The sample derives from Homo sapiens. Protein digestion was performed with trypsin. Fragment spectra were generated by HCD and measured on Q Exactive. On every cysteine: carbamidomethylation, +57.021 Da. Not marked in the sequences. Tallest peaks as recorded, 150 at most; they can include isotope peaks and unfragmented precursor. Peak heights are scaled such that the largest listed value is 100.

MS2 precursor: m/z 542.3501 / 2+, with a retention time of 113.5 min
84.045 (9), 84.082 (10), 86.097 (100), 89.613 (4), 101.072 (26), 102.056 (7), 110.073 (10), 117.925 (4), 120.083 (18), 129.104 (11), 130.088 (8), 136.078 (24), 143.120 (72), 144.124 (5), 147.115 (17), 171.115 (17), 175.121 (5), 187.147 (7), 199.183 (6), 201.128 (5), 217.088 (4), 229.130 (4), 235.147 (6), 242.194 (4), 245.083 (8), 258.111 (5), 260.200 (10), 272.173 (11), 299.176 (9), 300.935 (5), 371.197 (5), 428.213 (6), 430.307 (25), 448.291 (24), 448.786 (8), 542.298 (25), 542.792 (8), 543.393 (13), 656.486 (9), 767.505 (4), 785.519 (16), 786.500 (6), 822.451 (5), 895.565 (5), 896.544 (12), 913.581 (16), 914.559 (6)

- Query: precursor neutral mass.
  Result 1082.686 Da; calc: (m/z − 1.00728) × 2.

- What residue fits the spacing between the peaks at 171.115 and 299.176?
  The distance between the peaks is 128.061, which fits the residue mass of glutamine (Q), 128.059.

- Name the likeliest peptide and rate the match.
  GIQELIGLIK (almost certain)

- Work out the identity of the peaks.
  L/I immonium (86.097) | a2 (143.120) | Q immonium (101.072) | y4 (430.307) | y8-H2O(2+) (448.291) | y1 (147.115) | b2 (171.115) | y7 (785.519) | y8 (913.581) | y1-H2O (129.104) | K-NH3 immonium (84.082) | y2 (260.200) | b3 (299.176) | E-H2O immonium (84.045) | y1-NH3 (130.088) | E immonium (102.056) | y8-H2O (895.565) | internal-QE (258.111) | a2 13C (144.124) | internal-IQE (371.197) | y7-H2O (767.505)

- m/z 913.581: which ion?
  m/z 913.581: y8, the last 8 residues (QELIGLIK), charge 1+.